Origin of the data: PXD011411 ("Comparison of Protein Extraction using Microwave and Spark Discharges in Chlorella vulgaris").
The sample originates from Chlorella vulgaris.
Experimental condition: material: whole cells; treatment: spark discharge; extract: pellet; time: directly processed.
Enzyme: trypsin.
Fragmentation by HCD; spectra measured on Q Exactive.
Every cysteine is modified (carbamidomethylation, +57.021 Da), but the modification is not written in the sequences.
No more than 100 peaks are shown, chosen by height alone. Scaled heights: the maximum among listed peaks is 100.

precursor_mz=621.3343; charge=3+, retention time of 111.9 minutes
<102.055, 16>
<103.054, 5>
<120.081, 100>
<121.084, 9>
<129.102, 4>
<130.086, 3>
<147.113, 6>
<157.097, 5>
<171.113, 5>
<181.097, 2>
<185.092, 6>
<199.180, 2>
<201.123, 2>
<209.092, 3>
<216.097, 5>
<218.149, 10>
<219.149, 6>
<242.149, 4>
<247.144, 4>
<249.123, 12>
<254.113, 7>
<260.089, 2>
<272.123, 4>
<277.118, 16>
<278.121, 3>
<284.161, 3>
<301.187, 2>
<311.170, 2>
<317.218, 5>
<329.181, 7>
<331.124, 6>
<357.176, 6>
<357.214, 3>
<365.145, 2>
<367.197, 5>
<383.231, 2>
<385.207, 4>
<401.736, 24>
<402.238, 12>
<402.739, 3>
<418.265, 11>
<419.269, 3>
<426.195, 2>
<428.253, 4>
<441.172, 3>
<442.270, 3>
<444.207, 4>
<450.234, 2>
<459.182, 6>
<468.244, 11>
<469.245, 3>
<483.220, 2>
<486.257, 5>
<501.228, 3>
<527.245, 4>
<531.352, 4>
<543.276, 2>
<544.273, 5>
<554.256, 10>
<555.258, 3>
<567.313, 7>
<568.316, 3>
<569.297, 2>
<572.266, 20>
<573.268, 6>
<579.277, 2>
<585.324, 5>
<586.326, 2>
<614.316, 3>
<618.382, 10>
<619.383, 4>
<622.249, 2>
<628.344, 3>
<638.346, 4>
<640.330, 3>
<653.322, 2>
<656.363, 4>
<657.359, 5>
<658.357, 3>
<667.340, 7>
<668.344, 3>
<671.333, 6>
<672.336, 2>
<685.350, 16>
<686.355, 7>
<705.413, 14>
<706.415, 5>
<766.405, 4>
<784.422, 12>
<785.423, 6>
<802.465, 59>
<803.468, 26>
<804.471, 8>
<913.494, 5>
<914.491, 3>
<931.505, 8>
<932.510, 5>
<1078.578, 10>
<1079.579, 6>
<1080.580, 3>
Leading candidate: LGADSGALVFEPSSLTVAK
Confidence: secure
PTMs: none
Chemical formula: C83H136N20O28
Precursor mass error: -1.2 ppm
Share of listed intensity explained: 84%
Source protein: Plastocyanin (D9Q98_004717, A0A9D4YXS7)
Location: 55-73
Species: Chlorella vulgaris
Order not shown by the fragments: L1-G2
Ions assigned: 120.081 imm F, 802.465 y8, 803.468 y8 M+1, 401.736 y8++, 572.266 b7, 685.350 b8, 102.055 imm E, 277.118 int FE, 705.413 y7, 402.238 y8++ M+1, 784.422 b9, 249.123 int FE-CO, 418.265 y4, 218.149 y2, 554.256 b7-H2O, 1078.578 y10, 618.382 y6, 121.084 imm F M+1, 931.505 y9, 804.471 y8 M+2, 686.355 b8 M+1, 329.181 a4, 254.113 int PSS-H2O, 667.340 b8-H2O, 1079.579 y10 M+1, 219.149 int VF-CO, 785.423 b9 M+1, 573.268 b7 M+1, 357.176 b4, 147.113 y1, 185.092 int PS, 331.124 int GADS, 216.097 int SGA, 486.257 int PSSLT, 317.218 y3, 706.415 y7 M+1, 157.097 int PS-CO, 932.510 y9 M+1, 544.273 a7, 657.359 a8, 171.113 b2, 585.324 int PSSLTV, 913.494 y9-H2O, 272.123 int PSS, 247.144 int VF, 129.102 y1-H2O, 385.207 int PSSL, 531.352 y5, 619.383 y6 M+1, 444.207 b5, 242.149 b3, 766.405 b9-H2O, 402.739 y8++ M+2, 278.121 int FE M+1, 914.491 y9-H2O M+1, 130.086 y1-NH3, 658.357 a8 M+1, 501.228 b6, 555.258 b7-H2O M+1, 419.269 y4 M+1, 668.344 b8-H2O M+1, 1080.580 y10 M+2, 201.123 y2-NH3, 426.195 b5-H2O, 260.089 int DSG, 483.220 b6-H2O, 586.326 int PSSLTV M+1